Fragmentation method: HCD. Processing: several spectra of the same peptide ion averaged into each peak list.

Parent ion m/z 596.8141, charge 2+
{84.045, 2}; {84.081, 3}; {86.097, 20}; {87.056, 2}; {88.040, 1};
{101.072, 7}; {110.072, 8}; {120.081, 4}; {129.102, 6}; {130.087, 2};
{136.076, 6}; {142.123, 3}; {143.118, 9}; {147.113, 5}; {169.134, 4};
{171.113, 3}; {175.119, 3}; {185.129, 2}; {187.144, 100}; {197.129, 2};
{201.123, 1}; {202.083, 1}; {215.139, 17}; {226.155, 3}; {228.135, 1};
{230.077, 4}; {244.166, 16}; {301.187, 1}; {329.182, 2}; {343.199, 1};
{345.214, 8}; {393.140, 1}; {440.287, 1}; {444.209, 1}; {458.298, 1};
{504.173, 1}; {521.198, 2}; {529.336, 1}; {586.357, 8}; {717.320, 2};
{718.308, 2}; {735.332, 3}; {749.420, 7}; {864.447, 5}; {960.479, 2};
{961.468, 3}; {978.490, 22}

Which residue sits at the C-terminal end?
Lysine, written K.

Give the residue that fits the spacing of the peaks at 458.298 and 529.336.
They sit 71.038 apart, and that matches alanine (A) (residue mass 71.037).

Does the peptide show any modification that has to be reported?
No, none.

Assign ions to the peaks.
  147.113 y1
  244.166 y2
  345.214 y3
  458.298 y4
  529.336 y5
  586.357 y6
  749.420 y7
  864.447 y8
  978.490 y9
  215.139 b2
  329.182 b3
  444.209 b4
  735.332 b7
  129.102 y1-H2O
  130.087 y1-NH3
  226.155 y2-H2O
  440.287 y4-H2O
  960.479 y9-H2O
  961.468 y9-NH3
  197.129 b2-H2O
  717.320 b7-H2O
  718.308 b7-NH3
  187.144 a2
  301.187 a3
  185.129 AL internal
  202.083 ND-CO internal
  228.135 IN internal
  230.077 ND internal
  343.199 GALT internal
  393.140 NDY internal
  84.081 imm K-NH3
  86.097 imm L/I
  87.056 imm N
  88.040 imm D
  136.076 imm Y

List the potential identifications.
TINDYGALTPK, confident, 99%

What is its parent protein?
Chaperone protein FimC (fimC, P31697), residues 225 to 235.

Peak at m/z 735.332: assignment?
m/z 735.332 corresponds to b7, i.e. the first 7 residues (TINDYGA), charge 1+.

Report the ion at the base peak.
Identity of m/z 187.144: a2 - the first 2 residues (TI), charge 1+, minus CO.